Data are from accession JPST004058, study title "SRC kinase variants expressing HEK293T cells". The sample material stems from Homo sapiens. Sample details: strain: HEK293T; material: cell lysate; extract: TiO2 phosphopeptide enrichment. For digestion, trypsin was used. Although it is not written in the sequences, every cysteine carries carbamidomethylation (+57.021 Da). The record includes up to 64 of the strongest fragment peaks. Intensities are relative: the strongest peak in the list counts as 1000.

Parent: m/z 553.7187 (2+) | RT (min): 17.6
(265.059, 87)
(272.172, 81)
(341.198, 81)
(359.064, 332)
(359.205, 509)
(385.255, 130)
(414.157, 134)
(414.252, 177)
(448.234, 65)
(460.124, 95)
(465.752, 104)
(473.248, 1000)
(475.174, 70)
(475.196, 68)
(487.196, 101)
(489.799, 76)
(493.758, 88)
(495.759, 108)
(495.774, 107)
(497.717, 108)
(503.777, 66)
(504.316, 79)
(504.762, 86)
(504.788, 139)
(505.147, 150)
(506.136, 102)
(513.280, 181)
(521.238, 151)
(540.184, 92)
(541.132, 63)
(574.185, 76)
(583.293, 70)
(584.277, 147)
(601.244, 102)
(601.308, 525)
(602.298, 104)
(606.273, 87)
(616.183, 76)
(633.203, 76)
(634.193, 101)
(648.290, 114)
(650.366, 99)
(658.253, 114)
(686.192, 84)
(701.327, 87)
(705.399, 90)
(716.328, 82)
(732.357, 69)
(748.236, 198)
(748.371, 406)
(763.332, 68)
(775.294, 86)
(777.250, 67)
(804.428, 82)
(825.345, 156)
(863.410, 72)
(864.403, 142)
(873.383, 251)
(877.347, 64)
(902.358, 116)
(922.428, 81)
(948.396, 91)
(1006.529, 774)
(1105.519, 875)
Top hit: Y[Phospho]DFQNPSR [0.99]
Modified residues: phosphorylation on Y1; Elemental formula: C45H64N13O18P; Calculated monoisotopic mass: 1105.4230 Da; Matched intensity: 35%; Cleavages seen: 5 of 7; Source protein: SWI/SNF complex subunit SMARCC2 (SMARCC2, Q8TAQ2); Residues: 109-116; Protein's organism: Homo sapiens; Neutral mass: 1105.423 Da; Order not fixed by the main ion series: P6-R8
Explained peaks: 359.21 = y3; 473.25 = y4; 601.31 = y5; 748.37 = y6; 863.41 = y7; 359.06 = b2; 506.14 = b3; 634.19 = b4; 748.24 = b5; 341.20 = y3-H2O; 583.29 = y5-H2O; 584.28 = y5-NH3; 616.18 = b4-H2O